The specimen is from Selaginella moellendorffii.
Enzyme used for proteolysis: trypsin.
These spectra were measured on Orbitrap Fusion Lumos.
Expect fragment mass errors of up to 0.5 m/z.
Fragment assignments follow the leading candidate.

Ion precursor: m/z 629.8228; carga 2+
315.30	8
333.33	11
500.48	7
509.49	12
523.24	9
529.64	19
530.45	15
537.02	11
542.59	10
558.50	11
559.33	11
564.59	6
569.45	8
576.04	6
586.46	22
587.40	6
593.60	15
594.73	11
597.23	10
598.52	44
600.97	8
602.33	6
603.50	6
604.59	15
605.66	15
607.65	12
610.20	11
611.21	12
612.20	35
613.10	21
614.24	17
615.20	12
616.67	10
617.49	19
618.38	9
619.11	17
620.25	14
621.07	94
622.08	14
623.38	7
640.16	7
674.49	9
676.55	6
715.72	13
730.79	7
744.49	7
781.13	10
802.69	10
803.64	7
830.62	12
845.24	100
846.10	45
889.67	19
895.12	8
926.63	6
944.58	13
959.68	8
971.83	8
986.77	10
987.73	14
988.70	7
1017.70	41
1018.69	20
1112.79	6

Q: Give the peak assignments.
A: y3 at 333.33; y5 at 529.64; y6 at 586.46; y7 at 715.72; y8 at 802.69; y9 at 889.67; y10 at 1017.70; y10++ at 509.49; b9 at 926.63; y3-H2O at 315.30; y6-NH3 at 569.45; y10-H2O++ at 500.48; y11-H2O++ at 564.59; prec-H2O++ at 621.07; y6 isotope at 587.40; y8 isotope at 803.64; y10 isotope at 1018.69

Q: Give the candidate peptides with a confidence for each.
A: LQQSSEGPVASR
Reliability: high

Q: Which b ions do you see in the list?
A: b9.

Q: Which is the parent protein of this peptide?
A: Membrane protein of ER body-like protein (SELMODRAFT_439555, D8R5X8), residues 419 to 430.

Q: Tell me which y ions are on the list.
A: y3, y5, y6, y7, y8, y9 and y10.